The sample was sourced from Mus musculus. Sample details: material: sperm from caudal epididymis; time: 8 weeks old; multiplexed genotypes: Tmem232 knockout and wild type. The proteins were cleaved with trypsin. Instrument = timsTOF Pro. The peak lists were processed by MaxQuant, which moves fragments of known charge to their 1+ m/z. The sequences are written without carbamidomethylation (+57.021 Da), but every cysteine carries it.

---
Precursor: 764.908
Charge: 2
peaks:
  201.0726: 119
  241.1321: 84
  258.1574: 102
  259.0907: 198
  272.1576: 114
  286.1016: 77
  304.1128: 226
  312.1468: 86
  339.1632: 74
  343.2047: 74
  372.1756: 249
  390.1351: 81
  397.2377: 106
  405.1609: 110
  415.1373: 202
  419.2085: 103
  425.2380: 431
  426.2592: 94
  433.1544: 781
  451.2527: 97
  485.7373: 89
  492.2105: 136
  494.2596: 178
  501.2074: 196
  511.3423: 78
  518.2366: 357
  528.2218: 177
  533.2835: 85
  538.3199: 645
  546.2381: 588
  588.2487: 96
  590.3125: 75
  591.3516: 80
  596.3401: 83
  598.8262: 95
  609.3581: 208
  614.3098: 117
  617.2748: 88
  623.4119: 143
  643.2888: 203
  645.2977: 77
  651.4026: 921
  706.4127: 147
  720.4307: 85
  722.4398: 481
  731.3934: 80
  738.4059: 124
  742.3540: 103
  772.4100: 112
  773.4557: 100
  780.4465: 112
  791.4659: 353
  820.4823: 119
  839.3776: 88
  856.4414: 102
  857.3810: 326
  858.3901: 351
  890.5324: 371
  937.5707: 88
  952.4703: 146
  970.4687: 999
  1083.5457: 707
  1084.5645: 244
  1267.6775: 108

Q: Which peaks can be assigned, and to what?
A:
m/z 272.1576: int(LAS)
m/z 286.1016: b3-H2O
m/z 304.1128: b3
m/z 372.1756: int(EEL)
m/z 405.1609: a4
m/z 425.2380: int(LPVD)
m/z 433.1544: b4
m/z 528.2218: b5-H2O
m/z 538.3199: int(PVDII)
m/z 546.2381: b5
m/z 643.2888: b6
m/z 651.4026: int(PVDIIL)
m/z 742.3540: b7
m/z 839.3776: b8-H2O
m/z 857.3810: b8
m/z 858.3901: b8 M+1
m/z 952.4703: b9-H2O
m/z 970.4687: b9
m/z 1083.5457: b10
m/z 1267.6775: b12

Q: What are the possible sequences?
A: SSEELPVDIILASVG (99%)

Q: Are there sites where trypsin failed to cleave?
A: The peptide contains none.